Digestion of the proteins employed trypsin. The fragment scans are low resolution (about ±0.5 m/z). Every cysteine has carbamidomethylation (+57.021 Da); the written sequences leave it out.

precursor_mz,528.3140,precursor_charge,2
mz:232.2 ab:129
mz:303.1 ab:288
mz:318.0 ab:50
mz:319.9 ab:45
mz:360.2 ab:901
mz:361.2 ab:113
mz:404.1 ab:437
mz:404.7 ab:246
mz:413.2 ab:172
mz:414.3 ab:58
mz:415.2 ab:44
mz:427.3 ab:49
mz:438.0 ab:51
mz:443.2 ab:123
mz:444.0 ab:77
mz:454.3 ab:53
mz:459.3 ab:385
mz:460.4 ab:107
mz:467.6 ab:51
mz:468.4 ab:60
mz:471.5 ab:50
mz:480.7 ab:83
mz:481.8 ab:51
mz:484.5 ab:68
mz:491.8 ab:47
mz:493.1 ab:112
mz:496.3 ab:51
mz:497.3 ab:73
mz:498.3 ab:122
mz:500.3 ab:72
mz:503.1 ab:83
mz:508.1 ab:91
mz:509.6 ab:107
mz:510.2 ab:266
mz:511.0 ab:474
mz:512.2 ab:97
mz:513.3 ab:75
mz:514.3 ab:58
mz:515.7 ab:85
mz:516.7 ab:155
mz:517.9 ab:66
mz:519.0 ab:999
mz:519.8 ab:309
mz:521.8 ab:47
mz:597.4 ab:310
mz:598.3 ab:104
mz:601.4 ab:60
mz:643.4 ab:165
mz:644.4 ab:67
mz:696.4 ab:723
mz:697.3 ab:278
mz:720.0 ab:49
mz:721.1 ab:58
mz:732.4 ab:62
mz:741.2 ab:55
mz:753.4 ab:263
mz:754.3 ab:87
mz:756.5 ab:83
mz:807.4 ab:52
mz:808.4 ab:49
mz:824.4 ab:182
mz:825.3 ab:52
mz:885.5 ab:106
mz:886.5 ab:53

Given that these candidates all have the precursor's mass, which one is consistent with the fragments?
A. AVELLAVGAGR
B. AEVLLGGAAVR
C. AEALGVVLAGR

Chosen: A (AVELLAVGAGR).

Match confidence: 99%
Marked peaks:
ion	m/z
y2	232.2
y3	303.1
y4	360.2
y5	459.3
y7	643.4
y8	756.5
y9	885.5
y9²⁺	443.2
y10²⁺	493.1
b4	413.2
b6	597.4
b7	696.4
b8	753.4
b9	824.4
a5	498.3
prec-H2O²⁺	519.0
y4 isotope	361.2
b4 isotope	414.3
y5 isotope	460.4
b6 isotope	598.3
y7 isotope	644.4
b7 isotope	697.3
b8 isotope	754.3
b9 isotope	825.3
y9 isotope	886.5